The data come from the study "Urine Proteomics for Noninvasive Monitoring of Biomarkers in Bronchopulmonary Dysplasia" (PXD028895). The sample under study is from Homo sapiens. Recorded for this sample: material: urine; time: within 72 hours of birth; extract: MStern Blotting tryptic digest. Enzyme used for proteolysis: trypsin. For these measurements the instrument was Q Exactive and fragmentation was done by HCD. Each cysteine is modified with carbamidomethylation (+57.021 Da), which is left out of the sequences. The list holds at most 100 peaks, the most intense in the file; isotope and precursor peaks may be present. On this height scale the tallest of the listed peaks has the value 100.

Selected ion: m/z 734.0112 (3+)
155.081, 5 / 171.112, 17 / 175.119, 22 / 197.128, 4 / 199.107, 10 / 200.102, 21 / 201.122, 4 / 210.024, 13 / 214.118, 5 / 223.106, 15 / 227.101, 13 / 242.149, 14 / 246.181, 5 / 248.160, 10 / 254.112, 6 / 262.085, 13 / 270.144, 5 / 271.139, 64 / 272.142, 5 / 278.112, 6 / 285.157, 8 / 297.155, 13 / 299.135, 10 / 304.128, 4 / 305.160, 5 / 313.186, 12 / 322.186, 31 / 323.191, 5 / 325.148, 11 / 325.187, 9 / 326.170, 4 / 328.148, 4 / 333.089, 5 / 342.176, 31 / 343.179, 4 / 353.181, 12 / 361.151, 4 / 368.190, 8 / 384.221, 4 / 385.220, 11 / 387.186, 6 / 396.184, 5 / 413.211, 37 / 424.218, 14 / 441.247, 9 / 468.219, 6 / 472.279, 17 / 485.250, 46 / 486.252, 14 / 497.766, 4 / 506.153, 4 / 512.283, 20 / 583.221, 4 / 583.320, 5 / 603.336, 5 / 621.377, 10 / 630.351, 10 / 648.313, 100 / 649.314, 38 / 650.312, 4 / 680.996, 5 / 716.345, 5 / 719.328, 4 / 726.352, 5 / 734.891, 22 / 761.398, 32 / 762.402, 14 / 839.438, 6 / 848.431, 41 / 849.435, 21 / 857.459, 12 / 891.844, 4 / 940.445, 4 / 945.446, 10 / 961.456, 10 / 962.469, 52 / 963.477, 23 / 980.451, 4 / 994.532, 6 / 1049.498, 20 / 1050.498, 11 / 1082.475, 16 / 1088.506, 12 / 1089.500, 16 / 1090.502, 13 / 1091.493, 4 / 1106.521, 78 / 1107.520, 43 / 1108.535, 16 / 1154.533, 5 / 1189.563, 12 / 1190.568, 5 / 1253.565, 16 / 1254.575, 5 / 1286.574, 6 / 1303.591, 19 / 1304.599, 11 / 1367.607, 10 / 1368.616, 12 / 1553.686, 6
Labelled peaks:
y1 +R: 175.119
y2 +F: 322.186
y3 +Y: 485.250
y4 +Y: 648.313
y5 +I: 761.398
y6 +S: 848.431
y7 +N: 962.469
y8 +S: 1049.498
y9 +G: 1106.521
y10 +M(+15.99): 1253.565
y11 +N: 1367.607
b3 +AAQ: 271.139
b4 +A: 342.176
b5 +A: 413.211
b6 +V: 512.283
b7 +A: 583.320
y2-NH3: 305.160
y3-NH3: 468.219
y7-NH3: 945.446
y9-H2O: 1088.506
y9-NH3: 1089.500
y10-CH4SO: 1189.563
b3-NH3: 254.112
b4-NH3: 325.148
b5-NH3: 396.184
a5: 385.220
internal AV: 171.112
internal AQ: 200.102
internal SI: 201.122
internal AAV: 242.149
internal NM(+15.99): 262.085
internal YN: 278.112
internal AAVA: 313.186
b3 isotope: 272.142
y2 isotope: 323.191
b4 isotope: 343.179
y3 isotope: 486.252
y4 isotope: 649.314
y4 2nd isotope: 650.312
y5 isotope: 762.402
y6 isotope: 849.435
y7 isotope: 963.477
y8 isotope: 1050.498
y9-NH3 isotope: 1090.502
y9 isotope: 1107.520
y10-CH4SO isotope: 1190.568
y10 isotope: 1254.575
y11 isotope: 1368.616
Assignment: AAQAAVASYNM(+15.99)GSNSIYYFR
Estimated confidence: 99%
Chemical formula: C97H142N26O31S
Calculated mass: 2199.0055 Da
Bonds covered: 16 of 19
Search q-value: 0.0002
Species: Homo sapiens
Apparently also in the isolation window: VLDFHNLPDGITK (2+), giving y2 248.160, b6 726.352, b7 839.438, y9 994.532, b10 1108.535